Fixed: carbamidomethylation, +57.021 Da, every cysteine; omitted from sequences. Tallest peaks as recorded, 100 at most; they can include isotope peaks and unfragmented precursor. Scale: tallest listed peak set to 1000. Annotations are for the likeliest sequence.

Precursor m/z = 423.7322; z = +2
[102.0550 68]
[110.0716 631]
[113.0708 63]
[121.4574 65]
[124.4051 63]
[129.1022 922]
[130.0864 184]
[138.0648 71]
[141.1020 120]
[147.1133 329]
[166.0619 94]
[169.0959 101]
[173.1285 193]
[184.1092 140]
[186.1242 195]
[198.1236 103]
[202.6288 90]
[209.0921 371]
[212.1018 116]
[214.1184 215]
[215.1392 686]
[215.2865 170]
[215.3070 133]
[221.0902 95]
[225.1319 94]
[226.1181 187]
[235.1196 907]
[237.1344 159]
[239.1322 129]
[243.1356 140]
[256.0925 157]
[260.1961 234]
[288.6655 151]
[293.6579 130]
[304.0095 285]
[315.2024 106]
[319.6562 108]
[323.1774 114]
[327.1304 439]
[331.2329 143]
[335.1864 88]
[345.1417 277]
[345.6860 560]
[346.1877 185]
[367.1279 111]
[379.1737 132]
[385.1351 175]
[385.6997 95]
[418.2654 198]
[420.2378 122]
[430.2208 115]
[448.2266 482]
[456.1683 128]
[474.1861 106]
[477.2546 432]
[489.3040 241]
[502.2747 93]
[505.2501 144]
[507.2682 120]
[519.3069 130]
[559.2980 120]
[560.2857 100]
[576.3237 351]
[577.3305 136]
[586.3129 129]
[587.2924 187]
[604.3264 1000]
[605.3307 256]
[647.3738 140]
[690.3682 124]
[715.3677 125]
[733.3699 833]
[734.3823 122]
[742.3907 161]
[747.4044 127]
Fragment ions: y1 +K at 147.1133; y2 +I at 260.1961; y3 +A at 331.2329; y4 +S at 418.2654; y5 +A at 489.3040; y6 +D at 604.3264; y7 +E at 733.3699; b2 +IE at 243.1356; y1-H2O at 129.1022; y1-NH3 at 130.0864; y6-H2O at 586.3129; y6-NH3 at 587.2924; y6-H2O(2+) at 293.6579; y7-H2O at 715.3677; a2 at 215.1392; internal DASA at 345.1417; immonium E at 102.0550; y6 M+1 at 605.3307
Best match: IEDASAIK
Confidence: 99%
Elemental formula: C36H63N9O14 | Share of listed intensity explained: 37% | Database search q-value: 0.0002 | Protein: Uncharacterized protein (HCBAA847_2232, A0AAI8QHW2) | Residues: 45-52 | Protein's organism: Helicobacter cinaedi | Observed mass: 845.450 Da

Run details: Material from Helicobacter cinaedi CCUG 18818 = ATCC BAA-847 was analysed. Protein digestion was performed with trypsin. MS used: Q Exactive HF.